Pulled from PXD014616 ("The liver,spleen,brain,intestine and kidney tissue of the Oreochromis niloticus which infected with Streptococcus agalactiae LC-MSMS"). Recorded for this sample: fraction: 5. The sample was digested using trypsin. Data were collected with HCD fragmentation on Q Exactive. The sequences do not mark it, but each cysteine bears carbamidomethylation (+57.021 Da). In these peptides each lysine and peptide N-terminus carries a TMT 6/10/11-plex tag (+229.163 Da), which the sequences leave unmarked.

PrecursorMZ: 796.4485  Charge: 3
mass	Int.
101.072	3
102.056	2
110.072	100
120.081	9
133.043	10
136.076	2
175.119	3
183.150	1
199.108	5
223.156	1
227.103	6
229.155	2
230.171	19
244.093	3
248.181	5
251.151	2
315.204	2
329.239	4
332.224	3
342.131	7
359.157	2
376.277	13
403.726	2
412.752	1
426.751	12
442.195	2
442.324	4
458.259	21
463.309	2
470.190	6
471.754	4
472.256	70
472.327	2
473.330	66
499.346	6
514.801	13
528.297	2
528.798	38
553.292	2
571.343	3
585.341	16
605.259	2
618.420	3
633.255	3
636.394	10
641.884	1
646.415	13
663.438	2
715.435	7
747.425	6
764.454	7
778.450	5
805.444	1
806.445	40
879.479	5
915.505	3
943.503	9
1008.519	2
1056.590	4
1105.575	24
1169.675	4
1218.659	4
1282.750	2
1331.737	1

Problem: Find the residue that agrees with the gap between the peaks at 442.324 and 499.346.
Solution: Between the peaks lies a gap of 57.022, matching glycine (G), for which the residue mass is 57.021.

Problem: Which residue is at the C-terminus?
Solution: Lysine, K.

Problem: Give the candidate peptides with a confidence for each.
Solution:
* VLGFCHLLLPEDQYPK: 99%

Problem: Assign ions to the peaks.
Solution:
ion	m/z
immonium Q	101.072
immonium E	102.056
immonium H	110.072
immonium F	120.081
immonium C(cam)	133.043
immonium Y	136.076
PE-CO internal	199.108
HL-CO internal	223.156
PE internal	227.103
cleaved tag	230.171
DQ internal	244.093
HL internal	251.151
b1	329.239
PED internal	342.131
y1	376.277
b2	442.324
PEDQ internal	470.190
b6 2+	472.256
y2	473.330
b3	499.346
b7 2+	528.798
y7 2+	553.292
b8 2+	585.341
a4	618.420
PEDQY internal	633.255
y3	636.394
b9 2+	641.884
b4	646.415
y4-NH3	747.425
y4	764.454
a5	778.450
b5	806.445
y5	879.479
a6	915.505
b6	943.503
y6	1008.519
b7	1056.590
y7	1105.575
b8	1169.675
y8	1218.659
b9	1282.750
y9	1331.737

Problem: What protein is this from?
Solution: Sodium/potassium-transporting ATPase subunit alpha (atp1a3b, A0A669B5Z4), residues 537 to 552.

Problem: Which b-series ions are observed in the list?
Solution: b1, b2, b3, b4, b5, b6, b7, b8 and b9.

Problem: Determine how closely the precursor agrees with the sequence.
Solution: Compared with the calculated m/z (796.4448), the error amounts to +4.7 ppm.

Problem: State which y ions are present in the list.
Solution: y1, y2, y3, y4, y5, y6, y7, y8 and y9.